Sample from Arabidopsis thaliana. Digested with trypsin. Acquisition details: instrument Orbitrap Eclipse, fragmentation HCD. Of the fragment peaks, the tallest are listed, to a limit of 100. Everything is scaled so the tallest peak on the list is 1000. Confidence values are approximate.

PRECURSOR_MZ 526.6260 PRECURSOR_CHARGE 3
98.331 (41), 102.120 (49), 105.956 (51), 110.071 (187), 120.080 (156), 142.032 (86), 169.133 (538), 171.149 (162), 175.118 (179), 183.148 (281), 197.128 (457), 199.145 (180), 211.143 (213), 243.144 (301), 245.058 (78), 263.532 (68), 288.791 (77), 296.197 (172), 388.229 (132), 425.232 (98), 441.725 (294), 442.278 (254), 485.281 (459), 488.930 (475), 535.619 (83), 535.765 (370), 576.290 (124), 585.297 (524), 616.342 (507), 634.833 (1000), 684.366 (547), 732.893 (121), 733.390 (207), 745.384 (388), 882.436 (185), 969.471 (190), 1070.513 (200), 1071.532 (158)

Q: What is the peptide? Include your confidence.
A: LPVVVTSHESSPVAR
Conf.: 0.99

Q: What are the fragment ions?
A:
y1: 175.118
y4: 442.278
y6: 616.342
y7: 745.384
y8: 882.436
y8^2+: 441.725
y9: 969.471
y10: 1070.513
y10^2+: 535.765
y11^2+: 585.297
y12^2+: 634.833
y13^2+: 684.366
y14^2+: 732.893
y14^3+: 488.930
b2: 211.143
y11-H2O^2+: 576.290
a2: 183.148
int. PV-CO: 169.133
int. VV-CO: 171.149
int. PV: 197.128
int. VV: 199.145
int. PVV: 296.197
imm. H: 110.071
y14^2+ isotope: 733.390